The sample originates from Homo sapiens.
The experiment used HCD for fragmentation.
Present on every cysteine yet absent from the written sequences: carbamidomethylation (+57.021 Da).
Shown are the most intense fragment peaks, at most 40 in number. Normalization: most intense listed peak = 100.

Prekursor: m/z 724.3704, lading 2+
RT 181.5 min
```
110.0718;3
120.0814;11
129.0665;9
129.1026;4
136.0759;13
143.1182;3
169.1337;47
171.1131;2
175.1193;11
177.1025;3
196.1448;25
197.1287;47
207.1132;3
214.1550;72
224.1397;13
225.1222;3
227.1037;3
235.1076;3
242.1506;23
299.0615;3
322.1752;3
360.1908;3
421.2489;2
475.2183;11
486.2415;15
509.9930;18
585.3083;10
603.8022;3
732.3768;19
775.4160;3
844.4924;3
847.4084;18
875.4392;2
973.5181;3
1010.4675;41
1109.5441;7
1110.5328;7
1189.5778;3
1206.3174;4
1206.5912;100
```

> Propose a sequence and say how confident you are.
QIPVYDFVSHSR (confidence 99%)

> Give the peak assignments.
ion	m/z
y1 +R	175.12
y4 +SHS	486.24
y5 +V	585.31
y6 +F	732.38
y7 +D	847.41
y8 +Y	1010.47
y9 +V	1109.54
y10 +P	1206.59
y10^2	603.80
b2 +QI	242.15
y10-NH3	1189.58
b2-H2O	224.14
b2-NH3	225.12
b3-NH3	322.18
b4-NH3	421.25
a2	214.16
internal PV-CO	169.13
internal PV	197.13
internal PVY	360.19
internal PVYD	475.22
imm H	110.07
imm F	120.08
imm Y	136.08

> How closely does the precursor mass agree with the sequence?
Calculation gives m/z 724.3701, hence an error of +0.5 ppm.